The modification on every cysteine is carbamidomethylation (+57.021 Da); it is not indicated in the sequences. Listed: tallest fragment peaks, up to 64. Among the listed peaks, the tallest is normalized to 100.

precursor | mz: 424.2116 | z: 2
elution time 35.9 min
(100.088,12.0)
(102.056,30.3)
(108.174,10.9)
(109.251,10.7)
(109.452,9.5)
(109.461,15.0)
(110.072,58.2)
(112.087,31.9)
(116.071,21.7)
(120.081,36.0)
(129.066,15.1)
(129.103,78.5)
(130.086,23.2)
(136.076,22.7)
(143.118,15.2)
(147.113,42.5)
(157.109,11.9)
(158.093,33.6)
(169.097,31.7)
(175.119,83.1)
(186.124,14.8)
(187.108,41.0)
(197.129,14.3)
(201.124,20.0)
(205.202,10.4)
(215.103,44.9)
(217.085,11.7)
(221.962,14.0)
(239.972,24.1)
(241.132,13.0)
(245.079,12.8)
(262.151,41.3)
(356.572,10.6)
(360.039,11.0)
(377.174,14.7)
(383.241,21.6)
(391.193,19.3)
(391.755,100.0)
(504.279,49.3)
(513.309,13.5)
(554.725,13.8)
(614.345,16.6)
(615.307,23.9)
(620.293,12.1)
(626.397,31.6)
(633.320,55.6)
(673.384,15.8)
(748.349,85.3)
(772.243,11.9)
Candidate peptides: {"VDELESR": 0.99}
Modifications: none | Calculated mass: 846.4083 Da | Error: +0.4 ppm | Share of listed intensity explained: 40% | Bonds covered: 6 of 6 | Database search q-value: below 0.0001 | Source protein: Succinate dehydrogenase flavoprotein subunit (sdhA, A0A0H3M136) | Position in protein: 448-454 | Measured neutral mass: 846.409 Da | Order not shown by the fragments: none
Fragment annotation: {"y6": 748.349, "y1": 175.119, "y5": 633.320, "y4": 504.279, "b2": 215.103, "y2": 262.151, "a2": 187.108, "y1-17": 158.093, "immonium R-17": 112.087, "immonium E": 102.056, "y5-18": 615.307, "y3": 391.193, "y1-18": 157.109}

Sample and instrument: The sample originates from Bordetella bronchiseptica. Recorded for this sample: material: cells; medium: Stainer-Scholte medium. Cleaved with trypsin. Instrument used: Q Exactive.